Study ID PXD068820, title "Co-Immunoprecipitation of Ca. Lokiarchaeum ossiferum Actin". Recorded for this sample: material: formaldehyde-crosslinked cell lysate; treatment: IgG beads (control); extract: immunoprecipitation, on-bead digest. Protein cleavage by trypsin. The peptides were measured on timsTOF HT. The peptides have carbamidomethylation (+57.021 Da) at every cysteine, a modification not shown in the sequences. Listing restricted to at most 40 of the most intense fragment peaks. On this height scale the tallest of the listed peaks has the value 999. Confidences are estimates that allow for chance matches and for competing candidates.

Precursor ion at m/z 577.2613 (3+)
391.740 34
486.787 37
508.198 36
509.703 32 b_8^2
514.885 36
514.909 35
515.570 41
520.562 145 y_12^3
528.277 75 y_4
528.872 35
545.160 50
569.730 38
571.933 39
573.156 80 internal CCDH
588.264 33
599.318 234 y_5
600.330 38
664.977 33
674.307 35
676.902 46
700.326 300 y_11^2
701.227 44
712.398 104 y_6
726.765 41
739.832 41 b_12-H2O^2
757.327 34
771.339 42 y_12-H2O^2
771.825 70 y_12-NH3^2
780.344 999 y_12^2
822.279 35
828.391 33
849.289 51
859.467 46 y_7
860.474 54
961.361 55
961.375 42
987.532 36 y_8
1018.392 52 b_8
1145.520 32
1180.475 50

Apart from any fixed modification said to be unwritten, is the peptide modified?
No.

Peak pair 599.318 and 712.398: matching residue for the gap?
The peaks are 113.080 apart, matching leucine or isoleucine (L/I) with residue mass 113.084.

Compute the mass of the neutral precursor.
Mass (neutral) 1728.762 Da, computed as (m/z − 1.00728) × 3.

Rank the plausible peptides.
GICCDHQFIAFFSK (near certain)